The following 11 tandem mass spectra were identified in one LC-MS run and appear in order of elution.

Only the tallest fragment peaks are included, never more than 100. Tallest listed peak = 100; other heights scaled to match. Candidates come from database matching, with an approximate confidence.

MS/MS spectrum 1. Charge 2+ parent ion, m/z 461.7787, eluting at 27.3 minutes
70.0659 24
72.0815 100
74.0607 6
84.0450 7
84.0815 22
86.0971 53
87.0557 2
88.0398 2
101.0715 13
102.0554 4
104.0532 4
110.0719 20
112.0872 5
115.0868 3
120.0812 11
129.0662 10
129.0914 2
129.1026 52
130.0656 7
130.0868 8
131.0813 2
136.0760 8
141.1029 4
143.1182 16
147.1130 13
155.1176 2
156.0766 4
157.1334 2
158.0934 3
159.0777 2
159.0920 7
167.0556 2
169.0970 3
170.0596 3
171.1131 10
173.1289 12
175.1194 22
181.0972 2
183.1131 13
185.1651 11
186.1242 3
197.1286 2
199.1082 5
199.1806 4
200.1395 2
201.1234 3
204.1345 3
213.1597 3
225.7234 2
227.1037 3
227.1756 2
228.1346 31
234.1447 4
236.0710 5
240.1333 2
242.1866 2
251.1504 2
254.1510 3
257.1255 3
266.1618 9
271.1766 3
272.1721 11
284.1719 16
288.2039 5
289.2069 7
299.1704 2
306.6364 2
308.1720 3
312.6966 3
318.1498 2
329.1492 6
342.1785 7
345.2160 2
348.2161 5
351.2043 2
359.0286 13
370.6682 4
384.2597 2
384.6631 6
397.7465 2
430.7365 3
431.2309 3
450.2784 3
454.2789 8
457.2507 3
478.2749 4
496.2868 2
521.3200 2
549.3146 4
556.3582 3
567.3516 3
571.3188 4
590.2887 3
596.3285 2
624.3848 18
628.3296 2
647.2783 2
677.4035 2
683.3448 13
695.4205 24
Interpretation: GAVAGLGLHK
Conf.: 99%
Share of listed intensity explained: 56%
Bond coverage: 6 of 9
From protein: NAD(P)/FAD-dependent oxidoreductase (OGH68_14210, A0ABY6I8F8)
Residues whose order the peaks leave open: G1-A2, G5-L6, G7-L8
Fragment assignments:
- 72.0815: Imm-V
- 86.0971: Imm-L/I
- 129.1026: y(1)-H2O
- 228.1346: b(3)
- 695.4205: y(7)
- 84.0815: Imm-K-NH3
- 110.0719: Imm-H
- 624.3848: y(6)
- 284.1719: y(2)
- 143.1182: int(AV-CO)
- 147.1130: y(1)
- 101.0715: a(2)
- 171.1131: int(AV)
- 129.0662: b(2)
- 266.1618: y(2)-H2O
- 130.0868: y(1)-NH3
- 454.2789: y(4)
- 348.2161: y(7)++
- 271.1766: a(4)
- 308.1720: int(GLH)
- 312.6966: y(6)++
- 299.1704: b(4)
- 251.1504: int(LH)
- 397.7465: y(8)++
- 200.1395: a(3)

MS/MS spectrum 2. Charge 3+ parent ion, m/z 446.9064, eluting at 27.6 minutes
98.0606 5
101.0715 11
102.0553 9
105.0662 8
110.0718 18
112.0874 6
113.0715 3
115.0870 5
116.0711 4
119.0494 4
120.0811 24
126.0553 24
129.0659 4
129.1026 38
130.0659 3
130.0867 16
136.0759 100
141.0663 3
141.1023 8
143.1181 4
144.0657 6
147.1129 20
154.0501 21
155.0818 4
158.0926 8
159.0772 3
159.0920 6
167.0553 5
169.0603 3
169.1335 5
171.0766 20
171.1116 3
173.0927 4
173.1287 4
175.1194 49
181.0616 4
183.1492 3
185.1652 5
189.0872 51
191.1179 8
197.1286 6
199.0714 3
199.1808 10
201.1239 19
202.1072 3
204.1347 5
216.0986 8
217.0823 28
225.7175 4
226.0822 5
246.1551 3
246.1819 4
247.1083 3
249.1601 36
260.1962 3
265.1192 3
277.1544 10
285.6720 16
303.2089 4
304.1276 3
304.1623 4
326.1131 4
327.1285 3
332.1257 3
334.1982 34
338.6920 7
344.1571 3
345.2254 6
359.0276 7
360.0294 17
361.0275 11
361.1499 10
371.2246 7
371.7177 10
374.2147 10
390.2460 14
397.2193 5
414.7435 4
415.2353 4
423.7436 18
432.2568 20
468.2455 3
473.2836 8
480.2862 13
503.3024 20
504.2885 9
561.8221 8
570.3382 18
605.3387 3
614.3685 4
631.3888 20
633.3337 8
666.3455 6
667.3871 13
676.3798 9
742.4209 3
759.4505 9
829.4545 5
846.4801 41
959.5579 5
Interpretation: SEYLSQQLSKR
Conf.: 99%
Share of listed intensity explained: 38%
Bond coverage: 7 of 10
Residues whose order the peaks leave open: S1-E2, Q7-L8, S9-K10
Fragment assignments:
- 136.0759: Imm-Y
- 189.0872: a(2)
- 175.1194: y(1)
- 846.4801: y(7)
- 217.0823: b(2)
- 631.3888: y(5)
- 423.7436: y(7)++
- 390.2460: y(3)
- 480.2862: y(8)++
- 101.0715: Imm-Q
- 371.7177: y(6)-NH3++
- 759.4505: y(6)
- 102.0553: Imm-E
- 158.0926: y(1)-NH3
- 561.8221: y(9)++
- 371.2246: y(6)-H2O++
- 112.0874: Imm-R-NH3
- 959.5579: y(8)
- 829.4545: y(7)-NH3
- 614.3685: y(5)-NH3
- 742.4209: y(6)-NH3
- 199.0714: b(2)-H2O
- 344.1571: int(SQQ)

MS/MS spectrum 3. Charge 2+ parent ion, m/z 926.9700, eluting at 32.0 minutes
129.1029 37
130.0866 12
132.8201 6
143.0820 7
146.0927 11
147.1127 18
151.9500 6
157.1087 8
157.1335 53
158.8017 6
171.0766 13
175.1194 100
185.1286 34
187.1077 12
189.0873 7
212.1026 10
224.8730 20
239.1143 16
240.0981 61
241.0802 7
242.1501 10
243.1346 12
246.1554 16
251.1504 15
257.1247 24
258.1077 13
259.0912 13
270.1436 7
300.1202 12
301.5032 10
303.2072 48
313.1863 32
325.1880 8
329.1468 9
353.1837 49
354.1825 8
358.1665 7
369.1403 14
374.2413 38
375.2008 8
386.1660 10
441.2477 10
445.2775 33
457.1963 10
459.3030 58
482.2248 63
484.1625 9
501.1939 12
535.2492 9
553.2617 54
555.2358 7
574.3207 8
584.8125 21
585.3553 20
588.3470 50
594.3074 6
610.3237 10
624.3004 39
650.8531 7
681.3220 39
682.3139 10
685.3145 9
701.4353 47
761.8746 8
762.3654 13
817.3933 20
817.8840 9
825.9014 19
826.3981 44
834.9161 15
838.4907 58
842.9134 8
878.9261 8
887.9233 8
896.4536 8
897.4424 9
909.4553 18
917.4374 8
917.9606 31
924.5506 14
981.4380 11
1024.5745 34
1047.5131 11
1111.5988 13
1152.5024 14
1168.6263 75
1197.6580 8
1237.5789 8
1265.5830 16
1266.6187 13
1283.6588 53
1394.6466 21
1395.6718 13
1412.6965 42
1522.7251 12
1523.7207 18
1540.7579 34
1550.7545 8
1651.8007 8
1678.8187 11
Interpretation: AIQQEDGSWHIEGVKR
Conf.: 99%
Share of listed intensity explained: 60%
Bond coverage: 12 of 15
Residues whose order the peaks leave open: A1-I2, G13-K15
Fragment assignments:
- 175.1194: y(1)
- 1168.6263: y(10)
- 240.0981: int(QE-H2O)
- 459.3030: y(4)
- 838.4907: y(7)
- 553.2617: b(5)-NH3
- 1283.6588: y(11)
- 157.1335: a(2)
- 588.3470: y(5)
- 701.4353: y(6)
- 826.3981: y(14)-NH3++
- 1412.6965: y(12)
- 624.3004: b(11)-H2O++
- 1024.5745: y(8)
- 185.1286: b(2)
- 1540.7579: y(13)
- 313.1863: b(3)
- 917.9606: parent-H2O++
- 257.1247: int(QQ)
- 584.8125: y(10)++
- 1394.6466: b(12)
- 825.9014: y(14)-H2O++
- 1523.7207: y(13)-NH3
- 1265.5830: b(11)
- 834.9161: y(14)++
- 251.1504: int(HI)
- 1152.5024: b(10)
- 1111.5988: y(9)
- 258.1077: int(QE)
- 1266.6187: y(11)-NH3
- 762.3654: y(13)-NH3++
- 1395.6718: y(12)-NH3
- 501.1939: int(QQED)
- 243.1346: int(IE)
- 1522.7251: y(13)-H2O
- 1678.8187: b(15)
- 441.2477: b(4)
- 242.1501: int(IQ)
- 386.1660: int(QQE)
- 685.3145: b(6)
- 761.8746: y(13)-H2O++
- 1651.8007: y(14)-NH3
- 157.1087: y(1)-H2O

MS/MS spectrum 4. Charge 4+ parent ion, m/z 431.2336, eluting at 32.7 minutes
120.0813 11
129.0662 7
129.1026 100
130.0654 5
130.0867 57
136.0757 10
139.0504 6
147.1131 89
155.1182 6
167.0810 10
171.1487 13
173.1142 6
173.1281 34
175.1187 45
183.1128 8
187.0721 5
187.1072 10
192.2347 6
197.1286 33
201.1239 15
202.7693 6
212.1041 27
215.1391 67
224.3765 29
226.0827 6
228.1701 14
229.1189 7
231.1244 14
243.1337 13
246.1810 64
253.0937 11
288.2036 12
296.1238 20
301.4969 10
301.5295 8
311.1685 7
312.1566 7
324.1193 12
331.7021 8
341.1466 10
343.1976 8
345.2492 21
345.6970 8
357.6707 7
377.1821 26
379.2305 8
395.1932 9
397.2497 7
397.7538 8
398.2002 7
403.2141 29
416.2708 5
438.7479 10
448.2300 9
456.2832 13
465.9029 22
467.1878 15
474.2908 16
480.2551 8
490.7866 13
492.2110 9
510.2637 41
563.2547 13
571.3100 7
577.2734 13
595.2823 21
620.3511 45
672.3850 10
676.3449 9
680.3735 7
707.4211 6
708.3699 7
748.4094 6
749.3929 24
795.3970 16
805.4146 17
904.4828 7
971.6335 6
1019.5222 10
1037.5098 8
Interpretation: ELSIKHDVDPNEVVK
Conf.: 90%
Share of listed intensity explained: 48%
Bond coverage: 6 of 14
From protein: 30S ribosomal protein S1 (rpsA, A0ABY6I3I2)
Residues whose order the peaks leave open: E1-L2, S3-D9, P10-N11
Fragment assignments:
- 129.1026: y(1)-H2O
- 147.1131: y(1)
- 215.1391: a(2)
- 246.1810: y(2)
- 130.0867: y(1)-NH3
- 510.2637: b(9)-H2O++
- 173.1281: y(3)++
- 403.2141: b(7)-H2O++
- 345.2492: y(3)
- 805.4146: b(7)-H2O
- 474.2908: y(4)
- 467.1878: int(HDVD)
- 228.1701: y(2)-H2O
- 243.1337: b(2)
- 456.2832: y(4)-H2O
- 341.1466: int(PNE)
- 1019.5222: b(9)-H2O
- 343.1976: y(6)++
- 480.2551: int(KHDV)
- 345.6970: b(6)-H2O++
- 571.3100: y(5)-NH3
- 312.1566: b(3)-H2O
- 904.4828: b(8)-H2O

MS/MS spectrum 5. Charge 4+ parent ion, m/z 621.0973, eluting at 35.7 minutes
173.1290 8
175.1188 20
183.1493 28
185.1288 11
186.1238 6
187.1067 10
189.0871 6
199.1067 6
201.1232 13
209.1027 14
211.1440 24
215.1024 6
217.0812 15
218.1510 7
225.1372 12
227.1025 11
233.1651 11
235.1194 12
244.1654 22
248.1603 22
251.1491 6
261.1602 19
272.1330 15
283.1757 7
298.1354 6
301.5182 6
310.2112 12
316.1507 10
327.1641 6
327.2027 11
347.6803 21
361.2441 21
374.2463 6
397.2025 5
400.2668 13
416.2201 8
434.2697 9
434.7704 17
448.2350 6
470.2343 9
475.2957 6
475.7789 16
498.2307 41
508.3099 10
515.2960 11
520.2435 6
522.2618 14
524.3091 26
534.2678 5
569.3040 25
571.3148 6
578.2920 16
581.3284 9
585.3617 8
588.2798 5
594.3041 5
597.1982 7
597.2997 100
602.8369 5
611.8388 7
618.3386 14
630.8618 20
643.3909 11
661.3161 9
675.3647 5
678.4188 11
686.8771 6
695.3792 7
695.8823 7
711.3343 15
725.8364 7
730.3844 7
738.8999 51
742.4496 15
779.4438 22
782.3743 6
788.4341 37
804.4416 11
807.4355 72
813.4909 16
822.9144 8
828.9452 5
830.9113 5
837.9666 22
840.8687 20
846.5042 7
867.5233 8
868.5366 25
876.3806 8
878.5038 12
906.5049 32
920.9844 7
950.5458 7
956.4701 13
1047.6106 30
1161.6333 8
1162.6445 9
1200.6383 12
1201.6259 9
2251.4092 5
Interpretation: RDPEVPLVVSEVNPHAVKDRPK
Conf.: 99%
Share of listed intensity explained: 62%
Bond coverage: 18 of 21
From protein: Aspartate-semialdehyde dehydrogenase (asd, A0ABY6IJY3)
Residues whose order the peaks leave open: R1-D2, P3-E4, P21-K22
Fragment assignments:
- 597.2997: b(5)
- 807.4355: b(7)
- 738.8999: y(13)++
- 498.2307: b(4)
- 788.4341: y(14)++
- 906.5049: b(8)
- 1047.6106: y(9)
- 183.1493: int(PL-CO)
- 524.3091: y(9)++
- 569.3040: a(5)
- 211.1440: int(PL)
- 244.1654: y(2)
- 248.1603: y(6)+++
- 779.4438: a(7)
- 837.9666: y(15)++
- 347.6803: b(6)++
- 630.8618: y(11)++
- 813.4909: y(7)
- 475.7789: y(8)++
- 742.4496: y(6)
- 217.0812: int(SE)
- 272.1330: b(2)
- 209.1027: int(HA)
- 400.2668: y(3)
- 878.5038: a(8)
- 235.1194: int(PH)
- 310.2112: int(VPL)
- 515.2960: y(4)
- 643.3909: y(5)
- 227.1025: int(PE)
- 316.1507: int(VSE)
- 187.1067: int(VS)
- 581.3284: y(10)++
- 1162.6445: y(10) iso1
- 470.2343: a(4)
- 1161.6333: y(10)
- 950.5458: y(8)
- 695.8823: y(12)++ iso1
- 695.3792: y(12)++
- 730.3844: y(13)-NH3++
- 686.8771: y(12)-NH3++
- 189.0871: int(SE-CO)
- 199.1067: int(PE-CO)

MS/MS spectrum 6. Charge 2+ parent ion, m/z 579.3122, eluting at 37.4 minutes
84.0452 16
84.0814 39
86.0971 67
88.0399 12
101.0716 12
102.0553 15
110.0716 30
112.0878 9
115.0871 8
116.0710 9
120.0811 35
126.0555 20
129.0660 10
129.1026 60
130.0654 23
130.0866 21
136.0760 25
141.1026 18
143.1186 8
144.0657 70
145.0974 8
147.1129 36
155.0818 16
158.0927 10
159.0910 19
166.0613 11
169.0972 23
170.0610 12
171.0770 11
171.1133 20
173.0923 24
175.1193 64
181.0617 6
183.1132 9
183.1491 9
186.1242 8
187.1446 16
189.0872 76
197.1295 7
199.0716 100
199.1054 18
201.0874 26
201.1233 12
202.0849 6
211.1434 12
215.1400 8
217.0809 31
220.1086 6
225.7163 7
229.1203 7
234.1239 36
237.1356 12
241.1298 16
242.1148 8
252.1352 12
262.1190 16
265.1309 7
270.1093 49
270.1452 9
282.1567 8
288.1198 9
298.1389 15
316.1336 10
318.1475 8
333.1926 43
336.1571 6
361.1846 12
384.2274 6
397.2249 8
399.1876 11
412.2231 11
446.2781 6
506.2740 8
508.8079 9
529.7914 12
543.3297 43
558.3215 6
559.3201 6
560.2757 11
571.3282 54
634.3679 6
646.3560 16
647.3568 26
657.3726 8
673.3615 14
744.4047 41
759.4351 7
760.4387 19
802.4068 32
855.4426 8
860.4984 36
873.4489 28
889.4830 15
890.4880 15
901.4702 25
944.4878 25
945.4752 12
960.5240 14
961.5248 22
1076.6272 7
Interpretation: TPAEISAALER
Conf.: 90%
Share of listed intensity explained: 14%
Bond coverage: 6 of 10
Residues whose order the peaks leave open: T1-P2, A7-E10
Fragment assignments:
- 86.0971: Imm-L/I
- 175.1193: y(1)
- 171.1133: a(2)
- 199.1054: b(2)
- 84.0452: Imm-E-H2O
- 646.3560: y(6)
- 102.0553: Imm-E
- 252.1352: b(3)-H2O
- 399.1876: b(4)
- 158.0927: y(1)-NH3
- 112.0878: Imm-R-NH3
- 270.1452: b(3)
- 759.4351: y(7)
- 559.3201: y(5)

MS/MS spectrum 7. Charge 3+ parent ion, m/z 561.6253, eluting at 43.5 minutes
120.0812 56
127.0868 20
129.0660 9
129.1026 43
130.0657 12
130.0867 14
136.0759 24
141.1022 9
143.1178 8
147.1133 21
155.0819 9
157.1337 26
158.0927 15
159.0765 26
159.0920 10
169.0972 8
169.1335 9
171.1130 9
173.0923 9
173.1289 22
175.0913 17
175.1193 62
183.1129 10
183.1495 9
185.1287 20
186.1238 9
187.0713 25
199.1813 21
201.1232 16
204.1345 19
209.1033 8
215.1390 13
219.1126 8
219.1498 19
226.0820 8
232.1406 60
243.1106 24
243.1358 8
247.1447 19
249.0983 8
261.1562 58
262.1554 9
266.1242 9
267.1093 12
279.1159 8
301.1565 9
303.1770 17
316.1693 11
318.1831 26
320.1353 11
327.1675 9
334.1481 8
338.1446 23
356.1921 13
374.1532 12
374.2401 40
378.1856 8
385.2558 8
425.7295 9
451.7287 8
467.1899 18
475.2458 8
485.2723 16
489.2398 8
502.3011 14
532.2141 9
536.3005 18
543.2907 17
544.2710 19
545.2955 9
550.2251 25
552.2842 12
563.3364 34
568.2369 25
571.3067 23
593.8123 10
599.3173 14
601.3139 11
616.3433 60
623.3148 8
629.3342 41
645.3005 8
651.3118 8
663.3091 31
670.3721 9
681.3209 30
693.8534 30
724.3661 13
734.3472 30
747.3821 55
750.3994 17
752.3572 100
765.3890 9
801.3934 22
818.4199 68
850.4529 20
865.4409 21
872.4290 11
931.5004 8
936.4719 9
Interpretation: EAHETLAIAMNQLGGK
Conf.: 99%
Share of listed intensity explained: 43%
Bond coverage: 13 of 15
From protein: Glutamate synthase large subunit (gltB, A0ABY6I6H1)
Residues whose order the peaks leave open: E1-H3
Fragment assignments:
- 752.3572: b(7)
- 818.4199: y(8)
- 616.3433: y(6)
- 261.1562: y(3)
- 747.3821: y(7)
- 129.1026: y(1)-H2O
- 374.2401: y(4)
- 663.3091: b(6)-H2O
- 681.3209: b(6)
- 734.3472: b(7)-H2O
- 550.2251: b(5)-H2O
- 568.2369: b(5)
- 338.1446: b(3)
- 801.3934: y(8)-NH3
- 865.4409: b(8)
- 147.1133: y(1)
- 204.1345: y(2)
- 467.1899: b(4)
- 485.2723: y(5)-NH3
- 130.0867: y(1)-NH3
- 502.3011: y(5)
- 599.3173: y(6)-NH3
- 724.3661: a(7)
- 356.1921: int(NQL)
- 320.1353: b(3)-H2O
- 316.1693: int(IAM)
- 936.4719: b(9)
- 173.0923: a(2)
- 186.1238: y(2)-H2O
- 931.5004: y(9)

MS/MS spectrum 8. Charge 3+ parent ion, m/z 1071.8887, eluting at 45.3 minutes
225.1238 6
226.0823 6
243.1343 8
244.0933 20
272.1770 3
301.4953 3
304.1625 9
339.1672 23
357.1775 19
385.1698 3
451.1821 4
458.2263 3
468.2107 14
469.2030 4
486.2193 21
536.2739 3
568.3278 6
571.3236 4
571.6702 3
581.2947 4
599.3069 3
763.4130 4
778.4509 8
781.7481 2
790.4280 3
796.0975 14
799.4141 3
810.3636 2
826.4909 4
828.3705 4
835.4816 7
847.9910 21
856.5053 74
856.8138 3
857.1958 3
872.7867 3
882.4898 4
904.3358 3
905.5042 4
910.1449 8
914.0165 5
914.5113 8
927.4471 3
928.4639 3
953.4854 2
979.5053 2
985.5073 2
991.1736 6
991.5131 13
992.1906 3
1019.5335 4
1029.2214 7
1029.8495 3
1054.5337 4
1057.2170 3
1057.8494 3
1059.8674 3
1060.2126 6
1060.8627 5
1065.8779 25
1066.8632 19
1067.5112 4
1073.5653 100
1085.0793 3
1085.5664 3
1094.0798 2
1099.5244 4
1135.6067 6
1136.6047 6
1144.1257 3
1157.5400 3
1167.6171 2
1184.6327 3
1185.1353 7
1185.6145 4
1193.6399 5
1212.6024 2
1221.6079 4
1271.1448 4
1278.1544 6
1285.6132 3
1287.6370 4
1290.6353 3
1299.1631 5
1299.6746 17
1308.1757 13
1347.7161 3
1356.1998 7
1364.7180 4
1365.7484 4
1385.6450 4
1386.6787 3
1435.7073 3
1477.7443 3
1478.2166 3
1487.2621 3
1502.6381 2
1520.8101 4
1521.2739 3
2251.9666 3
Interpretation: EINELGGDVTETEDGLHIRPRPLHGGVFR
Conf.: 90%
Share of listed intensity explained: 52%
Bond coverage: 11 of 28
From protein: 3-phosphoshikimate 1-carboxyvinyltransferase (aroA, A0ABY6IEF2)
Residues whose order the peaks leave open: E1-I2, G6-D8, T10-E11, T12-E13, G15-R19, P20-R21, P22-R29
Fragment assignments:
- 856.5053: y(15)++
- 1065.8779: parent-H2O+++
- 339.1672: b(3)-H2O
- 847.9910: y(15)-NH3++
- 486.2193: b(4)
- 244.0933: int(NE)
- 357.1775: b(3)
- 1299.6746: y(24)-NH3++
- 468.2107: b(4)-H2O
- 991.5131: y(27)+++ iso1
- 1308.1757: y(24)++
- 914.5113: y(16)++ iso1
- 243.1343: b(2)
- 1356.1998: y(25)-NH3++
- 1185.1353: y(21)-NH3++
- 226.0823: int(NE-H2O)
- 991.1736: y(27)+++
- 568.3278: y(10)++
- 225.1238: b(2)-H2O
- 1135.6067: y(20)-NH3++
- 1193.6399: y(21)++
- 914.0165: y(16)++
- 1299.1631: y(24)-H2O++
- 905.5042: y(16)-NH3++
- 882.4898: y(8)
- 581.2947: b(5)-H2O
- 828.3705: b(8)
- 1364.7180: y(25)++
- 1271.1448: y(23)-NH3++
- 1477.7443: y(27)-NH3++
- 1184.6327: y(21)-H2O++
- 1157.5400: b(11)
- 1085.0793: y(19)-NH3++
- 458.2263: a(4)
- 599.3069: b(5)
- 927.4471: b(9)
- 1502.6381: b(14)
- 810.3636: b(8)-H2O

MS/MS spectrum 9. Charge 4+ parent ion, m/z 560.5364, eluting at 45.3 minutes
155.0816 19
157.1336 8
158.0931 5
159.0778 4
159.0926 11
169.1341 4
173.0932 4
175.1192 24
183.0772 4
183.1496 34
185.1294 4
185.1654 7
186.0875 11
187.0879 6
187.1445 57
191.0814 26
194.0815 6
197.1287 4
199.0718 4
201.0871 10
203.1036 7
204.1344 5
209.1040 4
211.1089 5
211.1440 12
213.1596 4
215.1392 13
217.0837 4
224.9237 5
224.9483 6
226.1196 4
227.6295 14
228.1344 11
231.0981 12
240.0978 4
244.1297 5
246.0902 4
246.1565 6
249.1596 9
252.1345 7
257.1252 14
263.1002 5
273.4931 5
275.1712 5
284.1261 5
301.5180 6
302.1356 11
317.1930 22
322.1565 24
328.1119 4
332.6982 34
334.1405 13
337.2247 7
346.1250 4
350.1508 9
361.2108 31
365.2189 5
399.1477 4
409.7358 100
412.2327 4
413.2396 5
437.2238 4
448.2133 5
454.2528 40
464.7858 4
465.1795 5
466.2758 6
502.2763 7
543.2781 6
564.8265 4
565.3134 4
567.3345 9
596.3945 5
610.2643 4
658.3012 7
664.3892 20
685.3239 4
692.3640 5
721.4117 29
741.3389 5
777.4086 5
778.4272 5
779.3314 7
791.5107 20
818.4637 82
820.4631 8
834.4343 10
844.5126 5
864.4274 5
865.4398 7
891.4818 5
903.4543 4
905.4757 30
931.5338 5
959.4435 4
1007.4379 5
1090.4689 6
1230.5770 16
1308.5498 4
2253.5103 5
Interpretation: YWDKGELDTEAIPGPLHAAR
Conf.: 99%
Share of listed intensity explained: 60%
Bond coverage: 13 of 19
Residues whose order the peaks leave open: Y1-W2, K4-E6, L7-D8, T9-A11
Fragment assignments:
- 409.7358: y(8)++
- 818.4637: y(8)
- 454.2528: y(4)
- 183.1496: int(IP-CO)
- 332.6982: y(6)++
- 361.2108: y(7)++
- 721.4117: y(7)
- 175.1192: y(1)
- 322.1565: a(2)
- 317.1930: y(3)
- 664.3892: y(6)
- 155.0816: int(PG)
- 227.6295: y(4)++
- 231.0981: int(TE)
- 211.1440: int(IP)
- 159.0926: Imm-W
- 302.1356: int(TEA)
- 201.0871: int(EA)
- 567.3345: y(5)
- 350.1508: b(2)
- 157.1336: int(AI-CO)
- 203.1036: int(TE-CO)
- 779.3314: b(6)
- 502.2763: int(PGPLH)
- 252.1345: int(PGP)
- 246.1565: y(2)
- 466.2758: y(9)++
- 273.4931: y(8)+++
- 158.0931: y(1)-NH3
- 365.2189: int(IPGP)
- 244.1297: int(DK)
- 1007.4379: b(8)
- 465.1795: b(3)
- 284.1261: int(TEA-H2O)
- 610.2643: b(10)-H2O++
- 173.0932: int(EA-CO)
- 209.1040: int(HA)
- 199.0718: int(DT-H2O)
- 346.1250: int(DTE)
- 185.1294: int(AI)
- 437.2238: y(4)-NH3
- 183.0772: int(EA-H2O)
- 217.0837: int(DT)
- 328.1119: int(DTE-H2O)

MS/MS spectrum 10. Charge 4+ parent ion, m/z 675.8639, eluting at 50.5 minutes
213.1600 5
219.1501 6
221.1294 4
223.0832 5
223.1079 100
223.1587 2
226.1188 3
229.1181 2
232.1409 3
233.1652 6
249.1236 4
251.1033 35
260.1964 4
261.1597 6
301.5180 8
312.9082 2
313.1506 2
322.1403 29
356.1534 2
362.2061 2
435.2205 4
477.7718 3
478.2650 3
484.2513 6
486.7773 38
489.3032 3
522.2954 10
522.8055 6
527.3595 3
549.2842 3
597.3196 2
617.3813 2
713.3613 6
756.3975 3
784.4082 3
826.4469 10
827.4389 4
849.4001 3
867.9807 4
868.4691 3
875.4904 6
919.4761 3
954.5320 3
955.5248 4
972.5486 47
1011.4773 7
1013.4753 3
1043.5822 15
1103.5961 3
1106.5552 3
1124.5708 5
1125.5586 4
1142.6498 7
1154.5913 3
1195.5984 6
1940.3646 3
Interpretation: SYALLDENKYTFIVAPGSNKTQIK
Conf.: 90%
Share of listed intensity explained: 76%
Bond coverage: 9 of 23
From protein: Large ribosomal subunit protein uL23 (rplW, A0ABY6IDU2)
Residues whose order the peaks leave open: S1-Y2, L5-I13, G17-K20, T21-Q22, I23-K24
Fragment assignments:
- 223.1079: a(2)
- 972.5486: y(9)
- 486.7773: y(9)++
- 251.1033: b(2)
- 322.1403: b(3)
- 1043.5822: y(10)
- 522.2954: y(10)++
- 1142.6498: y(11)
- 233.1652: int(FI-CO)
- 875.4904: y(8)
- 484.2513: int(PGSNK)
- 261.1597: int(FI)
- 213.1600: int(IV)
- 955.5248: y(9)-NH3
- 435.2205: b(4)
- 249.1236: int(TF)
- 260.1964: y(2)
- 221.1294: int(TF-CO)
- 489.3032: y(4)
- 954.5320: y(9)-H2O
- 478.2650: y(9)-NH3++
- 226.1188: int(APG)
- 477.7718: y(9)-H2O++
- 1106.5552: b(20)++
- 313.1506: int(APGS)
- 229.1181: int(LD)
- 356.1534: int(PGSN)
- 362.2061: int(TFI)

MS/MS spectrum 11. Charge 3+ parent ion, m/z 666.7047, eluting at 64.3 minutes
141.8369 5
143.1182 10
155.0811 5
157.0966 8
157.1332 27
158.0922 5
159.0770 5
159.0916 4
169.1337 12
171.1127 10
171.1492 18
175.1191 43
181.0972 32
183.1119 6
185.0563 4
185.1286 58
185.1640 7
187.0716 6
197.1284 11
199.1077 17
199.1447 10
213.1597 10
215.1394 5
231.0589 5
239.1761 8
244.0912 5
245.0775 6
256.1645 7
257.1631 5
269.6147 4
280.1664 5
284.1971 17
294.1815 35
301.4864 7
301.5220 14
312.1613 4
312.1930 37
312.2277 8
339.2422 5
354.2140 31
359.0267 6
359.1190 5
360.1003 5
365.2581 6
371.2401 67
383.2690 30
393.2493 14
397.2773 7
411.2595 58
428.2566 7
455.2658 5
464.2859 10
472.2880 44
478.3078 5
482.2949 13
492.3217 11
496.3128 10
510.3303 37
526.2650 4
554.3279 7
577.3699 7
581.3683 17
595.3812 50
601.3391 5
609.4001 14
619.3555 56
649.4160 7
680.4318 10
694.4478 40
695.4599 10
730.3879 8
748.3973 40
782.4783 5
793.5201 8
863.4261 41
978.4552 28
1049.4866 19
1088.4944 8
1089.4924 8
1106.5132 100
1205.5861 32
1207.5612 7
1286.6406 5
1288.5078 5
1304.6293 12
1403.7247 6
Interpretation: IAVPTLVVVGADDEFTPVR
Conf.: 99%
Share of listed intensity explained: 82%
Bond coverage: 15 of 18
Residues whose order the peaks leave open: I1-A2, P4-T5, P17-V18
Fragment assignments:
- 1106.5132: y(10)
- 371.2401: y(3)
- 185.1286: b(2)
- 411.2595: int(VPTL)
- 619.3555: y(5)
- 595.3812: b(6)
- 472.2880: y(4)
- 175.1191: y(1)
- 863.4261: y(7)
- 694.4478: b(7)
- 748.3973: y(6)
- 510.3303: int(PTLVV)
- 312.1930: int(PTL)
- 294.1815: int(PTL-H2O)
- 181.0972: int(PT-H2O)
- 1205.5861: y(11)
- 354.2140: y(3)-NH3
- 978.4552: y(8)
- 157.1332: a(2)
- 1049.4866: y(9)
- 171.1492: int(VV-CO)
- 284.1971: b(3)
- 199.1077: int(PT)
- 609.4001: int(PTLVVV)
- 482.2949: b(5)
- 169.1337: int(VP-CO)
- 197.1284: int(VP)
- 213.1597: int(LV)
- 464.2859: b(5)-H2O
- 143.1182: int(AV-CO)
- 199.1447: int(VV)
- 171.1127: int(AV)
- 793.5201: b(8)
- 1089.4924: y(10)-NH3
- 312.2277: int(LVV)
- 157.0966: int(VG)
- 730.3879: y(6)-H2O
- 1088.4944: y(10)-H2O
- 256.1645: int(VVG)
- 185.1640: int(LV-CO)
- 577.3699: b(6)-H2O
- 187.0716: int(AD)
- 245.0775: int(DE)
- 1403.7247: y(13)
- 359.1190: int(GADD)
- 231.0589: int(DD)
- 1286.6406: y(12)-H2O
- 244.0912: int(GAD)
- 158.0922: y(1)-NH3
- 455.2658: y(4)-NH3
- 159.0770: int(AD-CO)
- 257.1631: y(2)-NH3
- 601.3391: y(5)-H2O
- 215.1394: int(TL)

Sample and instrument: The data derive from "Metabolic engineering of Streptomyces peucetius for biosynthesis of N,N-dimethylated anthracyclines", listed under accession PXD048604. Organism(s): Streptomyces peucetius subsp. caesius. Proteolytic enzyme: trypsin. How were the spectra acquired? On Q Exactive HF, using HCD.